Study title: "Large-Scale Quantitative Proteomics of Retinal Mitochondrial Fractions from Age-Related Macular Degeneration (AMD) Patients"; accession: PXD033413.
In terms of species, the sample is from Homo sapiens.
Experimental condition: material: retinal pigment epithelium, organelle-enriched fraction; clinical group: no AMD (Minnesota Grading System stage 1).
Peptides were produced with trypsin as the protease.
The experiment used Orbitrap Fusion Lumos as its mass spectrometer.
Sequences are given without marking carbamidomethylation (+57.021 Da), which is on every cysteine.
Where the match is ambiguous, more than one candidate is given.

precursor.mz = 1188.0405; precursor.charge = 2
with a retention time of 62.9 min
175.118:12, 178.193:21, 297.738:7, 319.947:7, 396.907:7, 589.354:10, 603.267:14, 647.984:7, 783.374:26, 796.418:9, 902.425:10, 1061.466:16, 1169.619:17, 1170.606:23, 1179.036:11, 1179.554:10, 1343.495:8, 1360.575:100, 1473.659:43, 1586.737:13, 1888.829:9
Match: EETKDWILPSDYDHAEAEAR (90%)
Molecular formula: C103H151N27O38; Error: -2.1 ppm; Bonds covered: 7 of 19; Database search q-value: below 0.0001; Protein: Calumenin (CALU, O43852); Position in protein: 252-271; Organism: Homo sapiens; Residues the ladder does not order: E1-D5, P9-D11, Y12-D13, H14-A19
Peaks accounted for:
175.118,y1
603.267,b5
783.374,y7
902.425,b7
1061.466,y9
1179.036,precursor-18^2
1360.575,y12
1473.659,y13
1586.737,y14